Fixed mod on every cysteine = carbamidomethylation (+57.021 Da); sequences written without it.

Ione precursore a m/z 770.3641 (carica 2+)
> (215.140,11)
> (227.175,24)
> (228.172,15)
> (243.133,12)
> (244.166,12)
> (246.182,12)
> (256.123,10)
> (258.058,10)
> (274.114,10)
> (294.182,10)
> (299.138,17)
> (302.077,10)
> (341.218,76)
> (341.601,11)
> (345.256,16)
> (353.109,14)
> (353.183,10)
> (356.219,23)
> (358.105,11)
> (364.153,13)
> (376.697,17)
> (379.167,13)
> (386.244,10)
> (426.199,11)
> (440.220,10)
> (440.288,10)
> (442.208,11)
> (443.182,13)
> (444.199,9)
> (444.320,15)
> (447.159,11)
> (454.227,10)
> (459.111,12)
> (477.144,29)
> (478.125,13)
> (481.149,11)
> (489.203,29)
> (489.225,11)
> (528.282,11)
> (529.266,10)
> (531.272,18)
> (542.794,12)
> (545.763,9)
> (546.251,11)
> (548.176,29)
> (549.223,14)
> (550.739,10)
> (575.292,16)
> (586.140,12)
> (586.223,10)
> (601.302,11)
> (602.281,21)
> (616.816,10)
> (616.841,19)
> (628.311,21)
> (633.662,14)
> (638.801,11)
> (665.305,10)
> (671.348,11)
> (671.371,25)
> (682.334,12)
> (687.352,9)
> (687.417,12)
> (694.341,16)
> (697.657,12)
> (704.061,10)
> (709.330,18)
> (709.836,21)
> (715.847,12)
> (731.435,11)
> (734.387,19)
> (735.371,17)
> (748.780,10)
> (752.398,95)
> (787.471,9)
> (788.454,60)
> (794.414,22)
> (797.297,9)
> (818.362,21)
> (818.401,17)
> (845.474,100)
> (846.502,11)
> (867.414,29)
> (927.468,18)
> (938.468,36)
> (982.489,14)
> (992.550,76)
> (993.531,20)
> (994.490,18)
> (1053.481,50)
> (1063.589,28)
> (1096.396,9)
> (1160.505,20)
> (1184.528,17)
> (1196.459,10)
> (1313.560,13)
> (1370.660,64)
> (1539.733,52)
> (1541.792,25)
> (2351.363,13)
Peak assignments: b2 (227.175) | y2 (244.166) | y3 (341.218) | b3 (356.219) | y7++ (376.697) | int(LEMD) (489.203) | b5 (602.281) | y7-H2O (734.387) | y7-NH3 (735.371) | y7 (752.398) | y8 (867.414) | y9 (938.468) | y10 (1053.481) | y11 (1184.528) | y12 (1313.560) | precursor (1539.733)
Interpretation: ILEMDADPQGEPPK
Estimated probability: 90%
Theoretical neutral mass: 1538.7287 Da; Matched intensity: 28%; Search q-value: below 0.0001; From protein: Glycerol-3-phosphate dehydrogenase, mitochondrial (gut2, O14400); Species: Schizosaccharomyces pombe

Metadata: The analysed material came from Schizosaccharomyces pombe 927. The study identifies translational activators (Cbp7, Cbp8) and partners controlling Cytb and Cox1 synthesis in fission yeast mitochondria. cMyc-tagged Cbp7, Mrh5 and Ppr4 were immunoprecipitated from mitochondrial extracts, with an untagged wild type as control, and co-purifying proteins were identified by LC-MS/MS. Recorded for this sample: material: mitochondria; extract: anti-cMyc immunoprecipitate. Proteolysis was carried out with trypsin. For these measurements the instrument was timsTOF Pro.